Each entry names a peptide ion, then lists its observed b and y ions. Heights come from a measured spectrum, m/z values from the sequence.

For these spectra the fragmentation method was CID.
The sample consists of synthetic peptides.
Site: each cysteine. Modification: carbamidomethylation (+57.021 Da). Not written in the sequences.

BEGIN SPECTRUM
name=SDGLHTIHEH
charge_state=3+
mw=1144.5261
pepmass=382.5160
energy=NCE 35
Peak m/z | int | label
---: | ---: | ---:
156.077 | 485 | y1
211.593 | 257 | y3++
260.088 | 29 | b3
268.135 | 285 | y4++
285.119 | 285 | y2
306.143 | 200 | b6++
318.659 | 942 | y5++
362.685 | 285 | b7++
373.172 | 228 | b4
422.178 | 999 | y3
431.214 | 257 | b8++
443.730 | 114 | y7++
472.241 | 171 | y8++
495.736 | 856 | b9++
510.231 | 828 | b5
529.754 | 57 | y9++
535.262 | 457 | y4
611.278 | 314 | b6
636.310 | 342 | y5
724.362 | 57 | b7
861.421 | 29 | b8
END SPECTRUM

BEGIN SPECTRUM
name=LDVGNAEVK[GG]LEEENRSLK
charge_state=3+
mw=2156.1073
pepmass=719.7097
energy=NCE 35
Peak m/z | int | label
---: | ---: | ---:
229.118 | 42 | b2
328.187 | 28 | b3
385.208 | 14 | b4
438.233 | 28 | y7++
499.251 | 28 | b5
502.754 | 28 | y8++
559.296 | 28 | y9++
570.288 | 28 | b6
617.373 | 28 | y5
641.836 | 14 | b11++
680.365 | 70 | y10++
699.331 | 28 | b7
706.357 | 14 | b12++
729.899 | 70 | y11++
746.416 | 14 | y6
794.420 | 310 | y12++
798.399 | 28 | b8
829.939 | 225 | y13++
875.458 | 28 | y7
886.961 | 295 | y14++
915.471 | 999 | y15++
949.466 | 14 | b16++
965.005 | 436 | y16++
1004.501 | 28 | y8
1006.008 | 56 | b17++
1022.519 | 183 | y17++
END SPECTRUM

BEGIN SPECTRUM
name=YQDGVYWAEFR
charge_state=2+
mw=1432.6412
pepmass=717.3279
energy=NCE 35
Peak m/z | int | label
---: | ---: | ---:
292.129 | 200 | b2
322.187 | 130 | y2
407.156 | 100 | b3
436.208 | 20 | y6++
451.230 | 110 | y3
464.178 | 20 | b4
522.267 | 260 | y4
563.246 | 160 | b5
571.767 | 30 | y9++
635.796 | 70 | y10++
708.346 | 629 | y5
726.309 | 30 | b6
871.410 | 999 | y6
912.389 | 80 | b7
970.478 | 80 | y7
983.426 | 50 | b8
1027.500 | 190 | y8
1112.468 | 60 | b9
1142.526 | 659 | y9
1259.537 | 20 | b10
1270.585 | 10 | y10
END SPECTRUM

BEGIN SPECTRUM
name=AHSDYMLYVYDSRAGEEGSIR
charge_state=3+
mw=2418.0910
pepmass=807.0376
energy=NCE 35
Peak m/z | int | label
---: | ---: | ---:
296.135 | 10 | b3
432.257 | 30 | y4
531.270 | 270 | y10++
561.299 | 40 | y5
574.226 | 20 | b5
588.784 | 20 | y11++
670.315 | 30 | y12++
705.266 | 20 | b6
719.850 | 20 | y13++
801.356 | 50 | b13++
818.400 | 30 | y8
857.923 | 70 | y15++
923.444 | 110 | y16++
981.413 | 20 | b8
994.428 | 30 | b17++
1004.975 | 130 | y17++
1061.533 | 30 | y10
1062.489 | 430 | y18++
1080.482 | 20 | b9
1106.005 | 999 | y19++
1358.572 | 20 | b11
END SPECTRUM

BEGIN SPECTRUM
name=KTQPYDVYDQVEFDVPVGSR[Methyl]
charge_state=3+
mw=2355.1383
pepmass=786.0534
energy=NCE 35
Peak m/z | int | label
---: | ---: | ---:
265.158 | 20 | y5++
333.188 | 40 | y3
358.208 | 30 | b3
432.257 | 20 | y4
445.740 | 30 | y8++
510.261 | 10 | y9++
529.309 | 999 | y5
559.796 | 20 | y10++
618.325 | 20 | b5
619.788 | 50 | b10++
623.825 | 10 | y11++
628.378 | 160 | y6
669.322 | 250 | b11++
681.338 | 20 | y12++
733.844 | 380 | b12++
743.405 | 250 | y7
762.870 | 30 | y13++
807.378 | 120 | b13++
832.420 | 80 | b7
864.891 | 320 | b14++
890.473 | 330 | y8
914.425 | 999 | b15++
962.952 | 20 | b16++
995.483 | 40 | b8
999.976 | 40 | y17++
1012.486 | 70 | b17++
1019.516 | 280 | y9
1040.997 | 20 | b18++
1084.513 | 10 | b19++
1110.510 | 30 | b9
1118.584 | 30 | y10
1238.569 | 40 | b10
1337.637 | 60 | b11
1466.680 | 20 | b12
1827.844 | 10 | b15
END SPECTRUM